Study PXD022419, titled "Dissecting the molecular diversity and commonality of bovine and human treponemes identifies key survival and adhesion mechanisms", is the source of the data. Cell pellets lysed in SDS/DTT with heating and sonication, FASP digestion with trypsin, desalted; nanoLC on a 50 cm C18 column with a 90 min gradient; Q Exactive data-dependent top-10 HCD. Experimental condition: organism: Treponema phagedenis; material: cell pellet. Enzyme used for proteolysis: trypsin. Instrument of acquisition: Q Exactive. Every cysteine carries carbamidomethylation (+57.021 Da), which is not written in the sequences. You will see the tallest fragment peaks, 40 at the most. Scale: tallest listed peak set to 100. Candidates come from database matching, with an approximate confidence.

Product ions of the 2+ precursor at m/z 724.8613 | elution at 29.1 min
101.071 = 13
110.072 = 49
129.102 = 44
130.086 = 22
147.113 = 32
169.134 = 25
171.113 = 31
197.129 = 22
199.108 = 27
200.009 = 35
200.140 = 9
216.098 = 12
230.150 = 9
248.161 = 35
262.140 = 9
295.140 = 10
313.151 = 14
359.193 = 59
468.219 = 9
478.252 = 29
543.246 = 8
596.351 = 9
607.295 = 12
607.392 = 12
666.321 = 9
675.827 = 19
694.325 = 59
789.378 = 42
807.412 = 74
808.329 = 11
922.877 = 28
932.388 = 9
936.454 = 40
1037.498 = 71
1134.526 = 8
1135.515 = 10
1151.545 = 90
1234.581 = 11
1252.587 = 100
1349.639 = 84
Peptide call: VPTNTELSETETK (99%)
Mods: none
Monoisotopic mass: 1447.7042 Da
Precursor mass error: +2.6 ppm
Matched intensity: 78%
Bond coverage: 11 of 12
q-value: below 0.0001
Source protein: Uncharacterized protein (FUT82_15435, A0A0B7GUU1)
Residues: 584-596
Measured neutral mass: 1447.708 Da
Order not shown by the fragments: T10-E11
Fragment annotation:
101.071 = 13 [none]
110.072 = 49 [none]
129.102 = 44 [y1-H2O]
130.086 = 22 [y1-NH3]
147.113 = 32 [y1]
169.134 = 25 [a2]
171.113 = 31 [int PT-CO]
197.129 = 22 [b2]
199.108 = 27 [int PT]
200.009 = 35 [none]
200.140 = 9 [none]
216.098 = 12 [int TN]
230.150 = 9 [y2-H2O]
248.161 = 35 [y2]
262.140 = 9 [none]
295.140 = 10 [int PTN-H2O]
313.151 = 14 [int PTN]
359.193 = 59 [y3-H2O]
468.219 = 9 [none]
478.252 = 29 [y4]
543.246 = 8 [int PTNTE]
596.351 = 9 [none]
607.295 = 12 [y5]
607.392 = 12 [none]
666.321 = 9 [y12-H2O++]
675.827 = 19 [none]
694.325 = 59 [y6]
789.378 = 42 [none]
807.412 = 74 [y7]
808.329 = 11 [none]
922.877 = 28 [none]
932.388 = 9 [none]
936.454 = 40 [y8]
1037.498 = 71 [y9]
1134.526 = 8 [y10-NH3]
1135.515 = 10 [none]
1151.545 = 90 [y10]
1234.581 = 11 [y11-H2O]
1252.587 = 100 [y11]
1349.639 = 84 [y12]